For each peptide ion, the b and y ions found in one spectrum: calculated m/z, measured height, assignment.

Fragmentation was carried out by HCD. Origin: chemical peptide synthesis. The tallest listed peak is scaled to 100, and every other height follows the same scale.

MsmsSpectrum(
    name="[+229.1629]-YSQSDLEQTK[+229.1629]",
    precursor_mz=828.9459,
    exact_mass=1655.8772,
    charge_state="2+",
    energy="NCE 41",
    mass=np.array([376.28,393.23,477.32,480.27,605.38,608.32,695.36,734.42,810.38,847.51,923.47,962.54,1049.57,1052.51,1177.63,1180.57,1264.66,1281.62]),
    rel_int=np.array([44,47,34,27,38,23,13,21,100,34,21,8,14,35,4,15,18,2]),
    ann=["y1","b1","y2","b2","y3","b3","b4","y4","b5","y5","b6","y6","y7","b7","y8","b8","y9","b9"]
)

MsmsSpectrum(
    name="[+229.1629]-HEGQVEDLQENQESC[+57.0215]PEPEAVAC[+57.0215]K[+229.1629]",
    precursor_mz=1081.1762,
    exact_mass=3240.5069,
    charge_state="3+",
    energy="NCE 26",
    mass=np.array([367.23,376.28,496.27,502.28,512.75,536.31,569.29,607.34,615.32,633.32,681.35,695.34,697.84,706.41,738.85,754.86,777.45,780.42,818.89,883.41,909.46,926.93,1003.54,1006.94,1024.49,1119.99,1132.59,1137.57,1229.64,1233.04,1265.63,1389.67,1394.67,1476.70,1508.72,1605.74,1636.78,1765.82]),
    rel_int=np.array([2,12,8,43,22,25,8,55,43,18,8,24,22,22,2,20,22,16,41,53,22,20,100,31,25,24,8,20,94,4,16,14,14,14,6,4,4,4]),
    ann=["b1","y1","b2","y7(2+)","b7(2+)","y2","b8(2+)","y3","y9(2+)","b9(2+)","b4","y10(2+)","b10(2+)","y4","y11(2+)","b11(2+)","y5","b5","b12(2+)","b13(2+)","b6","b14(2+)","y7","b15(2+)","b7","b17(2+)","y8","b8","y9","b19(2+)","b9","y10","b10","y11","b11","y12","b12","b13"]
)

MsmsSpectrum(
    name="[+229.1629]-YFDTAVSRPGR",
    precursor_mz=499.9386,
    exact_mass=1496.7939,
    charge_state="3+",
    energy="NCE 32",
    mass=np.array([175.12,243.15,286.67,329.19,336.20,371.72,393.23,422.24,479.76,540.30,553.29,572.33,585.31,655.33,662.35,742.43,756.38,827.41,843.48,926.48,958.51,1013.51,1105.57]),
    rel_int=np.array([10,1,2,22,2,3,7,100,3,9,15,6,8,72,13,2,24,30,2,4,2,1,1]),
    ann=["y1","y4(2+)","y5(2+)","y3","y6(2+)","y7(2+)","b1","y8(2+)","y9(2+)","b2","y10(2+)","y5","b8(2+)","b3","b10(2+)","y7","b4","b5","y8","b6","y9","b7","y10"]
)

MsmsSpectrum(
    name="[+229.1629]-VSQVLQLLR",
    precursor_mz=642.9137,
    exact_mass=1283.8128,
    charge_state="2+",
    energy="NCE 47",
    mass=np.array([175.12,288.20,329.24,401.29,416.27,529.35,544.33,642.43,643.40,741.50,756.48,869.56,884.54,956.59]),
    rel_int=np.array([100,12,30,6,16,5,55,6,53,3,20,2,12,10]),
    ann=["y1","y2","b1","y3","b2","y4","b3","y5","b4","y6","b5","y7","b6","y8"]
)

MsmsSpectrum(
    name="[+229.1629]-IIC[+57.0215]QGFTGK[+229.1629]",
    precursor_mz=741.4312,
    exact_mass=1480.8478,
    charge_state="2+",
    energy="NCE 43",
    mass=np.array([343.25,376.28,433.30,456.34,534.34,616.37,681.41,738.43,744.43,801.45,866.49,948.52,1026.52,1049.57,1139.61]),
    rel_int=np.array([100,28,32,35,28,11,11,24,11,18,6,8,15,5,11]),
    ann=["b1","y1","y2","b2","y3","b3","y4","y5","b4","b5","y6","b6","y7","b7","y8"]
)

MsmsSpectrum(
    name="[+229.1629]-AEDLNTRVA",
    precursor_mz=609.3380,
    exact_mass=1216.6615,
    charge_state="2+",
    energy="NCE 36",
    mass=np.array([189.12,301.21,345.22,430.25,446.27,515.28,545.28,560.32,564.81,658.36,673.40,772.40,788.43,873.45,917.47]),
    rel_int=np.array([6,13,4,15,6,68,100,6,10,38,86,44,18,14,15]),
    ann=["y2","b1","y3","b2","y4","b7(2+)","b3","y5","b8(2+)","b4","y6","b5","y7","b6","y8"]
)

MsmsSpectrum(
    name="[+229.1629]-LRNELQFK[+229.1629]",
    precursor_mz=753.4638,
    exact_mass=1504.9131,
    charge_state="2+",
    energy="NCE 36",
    mass=np.array([343.25,376.28,492.30,499.36,523.34,582.34,613.40,651.40,742.44,764.49,855.52,893.53,983.58,1007.57,1130.65,1163.67]),
    rel_int=np.array([15,100,10,18,30,8,7,20,36,33,10,13,18,24,17,10]),
    ann=["b1","y1","b6(2+)","b2","y2","y7(2+)","b3","y3","b4","y4","b5","y5","b6","y6","b7","y7"]
)

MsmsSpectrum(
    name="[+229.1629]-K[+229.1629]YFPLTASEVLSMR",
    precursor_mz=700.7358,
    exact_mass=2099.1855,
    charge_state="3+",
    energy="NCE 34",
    mass=np.array([294.22,375.75,449.28,497.81,554.35,604.88,640.39,683.91,734.39,748.43,750.49,797.97,821.42,892.46,897.56,993.50,1106.59,1203.64]),
    rel_int=np.array([10,24,100,10,38,29,14,10,10,24,5,14,14,14,10,24,5,29]),
    ann=["b1(2+)","b2(2+)","b3(2+)","b4(2+)","b5(2+)","b6(2+)","b7(2+)","b8(2+)","y6","b9(2+)","b2","b10(2+)","y7","y8","b3","y9","y10","y11"]
)

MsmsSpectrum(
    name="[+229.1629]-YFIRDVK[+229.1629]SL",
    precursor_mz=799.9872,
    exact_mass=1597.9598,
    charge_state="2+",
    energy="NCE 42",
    mass=np.array([393.23,462.76,473.80,530.34,540.30,576.39,603.87,653.39,675.46,690.92,734.44,790.49,809.49,924.51,946.59,1023.58,1059.67,1206.74]),
    rel_int=np.array([100,9,3,3,89,31,4,36,43,8,6,20,20,28,5,8,2,9]),
    ann=["b1","b5(2+)","y6(2+)","y7(2+)","b2","y3","y8(2+)","b3","y4","b7(2+)","b8(2+)","y5","b4","b5","y6","b6","y7","y8"]
)

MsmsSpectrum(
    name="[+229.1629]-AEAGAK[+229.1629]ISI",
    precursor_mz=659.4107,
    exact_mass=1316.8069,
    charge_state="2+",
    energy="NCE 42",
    mass=np.array([132.10,219.13,301.21,430.25,493.81,501.29,550.35,558.31,593.86,629.35,689.48,760.51,817.53,888.57,1017.61]),
    rel_int=np.array([5,6,75,100,64,43,23,48,18,50,26,9,25,28,19]),
    ann=["y1","y2","b1","b2","b6(2+)","b3","b7(2+)","b4","b8(2+)","b5","y4","y5","y6","y7","y8"]
)

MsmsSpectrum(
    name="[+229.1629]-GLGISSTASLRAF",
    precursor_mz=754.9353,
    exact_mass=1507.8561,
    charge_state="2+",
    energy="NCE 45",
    mass=np.array([166.09,237.12,287.19,393.22,400.28,457.30,506.31,570.38,593.34,657.41,664.38,744.45,845.49,852.46,916.53,939.49,1003.56,1109.59]),
    rel_int=np.array([33,8,76,16,46,100,10,64,9,44,7,32,26,9,20,15,15,11]),
    ann=["y1","y2","b1","y3","b2","b3","y4","b4","y5","b5","y6","b6","b7","y8","b8","y9","b9","y11"]
)

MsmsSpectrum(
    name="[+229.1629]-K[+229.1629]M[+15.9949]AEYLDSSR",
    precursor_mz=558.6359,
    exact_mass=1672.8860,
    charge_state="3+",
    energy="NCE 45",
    mass=np.array([175.12,262.15,294.22,349.18,367.74,403.25,464.21,467.78,577.29,587.43,663.36,740.36,869.40,940.44]),
    rel_int=np.array([53,8,13,100,1,2,10,7,8,2,2,18,6,13]),
    ann=["y1","y2","b1(2+)","y3","b2(2+)","b3(2+)","y4","b4(2+)","y5","b1","b7(2+)","y6","y7","y8"]
)

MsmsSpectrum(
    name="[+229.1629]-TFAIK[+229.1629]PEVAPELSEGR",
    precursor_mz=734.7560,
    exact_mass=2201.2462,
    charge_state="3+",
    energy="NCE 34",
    mass=np.array([175.12,232.14,331.22,361.18,394.20,448.22,478.29,510.34,549.32,561.30,592.30,623.38,662.41,672.92,690.34,708.44,756.96,770.93,787.39,821.48,827.47,858.43,862.99,878.03,921.54,936.53,957.50,986.06,1014.57,1019.67,1086.54,1183.60]),
    rel_int=np.array([12,43,18,3,1,4,11,100,22,22,2,55,16,40,2,59,2,22,31,32,11,19,9,10,7,17,14,12,9,5,3,51]),
    ann=["y1","y2","b1","y3","y7(2+)","y4","b2","b5(2+)","b3","y5","y11(2+)","b7(2+)","b4","b8(2+)","y6","b9(2+)","b10(2+)","y12(2+)","y7","b11(2+)","y13(2+)","y8","y14(2+)","b12(2+)","b13(2+)","y15(2+)","y9","b14(2+)","b15(2+)","b5","y10","y11"]
)

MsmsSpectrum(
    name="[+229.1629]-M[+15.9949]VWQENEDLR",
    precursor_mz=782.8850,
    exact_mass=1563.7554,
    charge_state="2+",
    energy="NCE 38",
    mass=np.array([175.12,288.20,377.21,403.23,476.27,532.27,646.32,662.35,775.36,903.42,1089.50,1188.56]),
    rel_int=np.array([21,100,6,5,3,1,6,2,3,3,5,4]),
    ann=["y1","y2","b1","y3","b2","y4","y5","b3","y6","y7","y8","y9"]
)